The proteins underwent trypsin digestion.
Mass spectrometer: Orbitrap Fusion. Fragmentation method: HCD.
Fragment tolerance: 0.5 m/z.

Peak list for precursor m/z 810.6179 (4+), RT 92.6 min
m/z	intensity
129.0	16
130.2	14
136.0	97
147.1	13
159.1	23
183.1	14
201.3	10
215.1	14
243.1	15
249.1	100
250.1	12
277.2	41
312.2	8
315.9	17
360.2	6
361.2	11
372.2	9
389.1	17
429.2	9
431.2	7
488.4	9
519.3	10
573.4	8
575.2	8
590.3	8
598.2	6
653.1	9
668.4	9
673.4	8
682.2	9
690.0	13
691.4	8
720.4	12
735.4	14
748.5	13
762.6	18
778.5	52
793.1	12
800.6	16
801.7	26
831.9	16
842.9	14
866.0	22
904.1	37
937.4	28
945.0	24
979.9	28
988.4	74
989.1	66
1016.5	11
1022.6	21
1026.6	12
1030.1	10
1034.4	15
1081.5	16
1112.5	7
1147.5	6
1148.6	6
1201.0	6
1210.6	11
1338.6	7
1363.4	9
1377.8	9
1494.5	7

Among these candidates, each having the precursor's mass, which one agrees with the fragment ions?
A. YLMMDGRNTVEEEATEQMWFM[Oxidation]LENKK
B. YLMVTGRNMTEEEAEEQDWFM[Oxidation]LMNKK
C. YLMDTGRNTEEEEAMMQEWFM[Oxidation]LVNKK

YLMDTGRNTEEEEAMMQEWFM[Oxidation]LVNKK, option C.

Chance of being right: 99%
Peak assignments: 147.1 [y1], 389.1 [y3], 488.4 [y4], 748.5 [y6], 1081.5 [y8], 1210.6 [y9], 1338.6 [y10], 735.4 [y11^2], 1030.1 [y16^2], 801.7 [y19^3], 945.0 [y23^3], 988.4 [y24^3], 277.2 [b2], 720.4 [b12^2], 129.0 [y1-H2O], 372.2 [y3-NH3], 1034.4 [b9-H2O], 249.1 [a2], 136.0 [immonium Y], 159.1 [immonium W]